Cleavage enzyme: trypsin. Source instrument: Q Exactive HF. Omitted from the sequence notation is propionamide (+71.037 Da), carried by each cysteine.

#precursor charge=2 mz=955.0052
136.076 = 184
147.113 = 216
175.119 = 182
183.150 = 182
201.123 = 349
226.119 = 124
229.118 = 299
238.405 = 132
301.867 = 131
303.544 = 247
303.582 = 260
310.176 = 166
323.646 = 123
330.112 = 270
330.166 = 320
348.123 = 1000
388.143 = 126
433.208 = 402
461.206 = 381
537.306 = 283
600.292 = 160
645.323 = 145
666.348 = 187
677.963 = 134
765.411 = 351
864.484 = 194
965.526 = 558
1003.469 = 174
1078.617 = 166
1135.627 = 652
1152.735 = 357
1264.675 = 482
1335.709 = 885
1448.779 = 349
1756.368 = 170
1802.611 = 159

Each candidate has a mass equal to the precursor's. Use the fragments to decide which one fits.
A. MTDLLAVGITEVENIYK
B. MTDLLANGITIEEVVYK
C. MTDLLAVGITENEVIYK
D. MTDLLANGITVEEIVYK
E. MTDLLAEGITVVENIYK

The answer is E. The b and y ion matches total 11 for A, 8 for B, 9 for C, 8 for D and 15 for E.

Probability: 0.99
Identified fragments: {"imm. Y": 136.076, "y(1)+": 147.113, "internal TV": 201.123, "internal DL": 229.118, "y(2)+": 310.176, "b(3)-H2O+": 330.112, "internal TDL": 330.166, "b(3)+": 348.123, "a(4)+": 433.208, "b(4)+": 461.206, "y(4)+": 537.306, "b(6)+": 645.323, "y(5)+": 666.348, "y(6)+": 765.411, "y(7)+": 864.484, "y(8)+": 965.526, "y(9)+": 1078.617, "y(10)+": 1135.627, "y(11)+": 1264.675, "y(12)+": 1335.709, "y(13)+": 1448.779}